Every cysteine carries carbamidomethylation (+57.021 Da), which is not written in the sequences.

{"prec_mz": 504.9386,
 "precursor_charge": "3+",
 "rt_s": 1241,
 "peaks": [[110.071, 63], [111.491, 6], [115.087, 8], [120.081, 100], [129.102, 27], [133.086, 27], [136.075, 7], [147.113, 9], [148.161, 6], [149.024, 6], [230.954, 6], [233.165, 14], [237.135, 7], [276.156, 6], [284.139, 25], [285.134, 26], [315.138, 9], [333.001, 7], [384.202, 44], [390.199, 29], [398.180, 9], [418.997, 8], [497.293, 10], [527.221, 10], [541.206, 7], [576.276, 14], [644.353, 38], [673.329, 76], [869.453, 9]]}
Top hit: IFVHFPVPWNEK
P(correct): 0.99
Runners-up: n/a
Elemental formula: C76H105N17O16
Error: +1.0 ppm
Matched intensity: 84%
Cleavages seen: 7 of 11
Observed mass: 1511.794 Da
Stretches of unproven order: I1-H4, P6-V7
Annotation: 110.071 -> imm(H); 120.081 -> imm(F); 129.102 -> y1-18; 147.113 -> y1; 233.165 -> a2; 237.135 -> internal VH; 276.156 -> y2; 284.139 -> internal PW; 285.134 -> internal HF; 384.202 -> internal FVH; 390.199 -> y3; 398.180 -> internal PWN; 497.293 -> b4; 527.221 -> internal PWNE; 576.276 -> y4; 644.353 -> b5; 673.329 -> y5; 869.453 -> y7

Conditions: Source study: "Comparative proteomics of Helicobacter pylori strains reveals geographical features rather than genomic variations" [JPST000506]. Sample details: organism: Helicobacter pylori. Digestion protease: trypsin.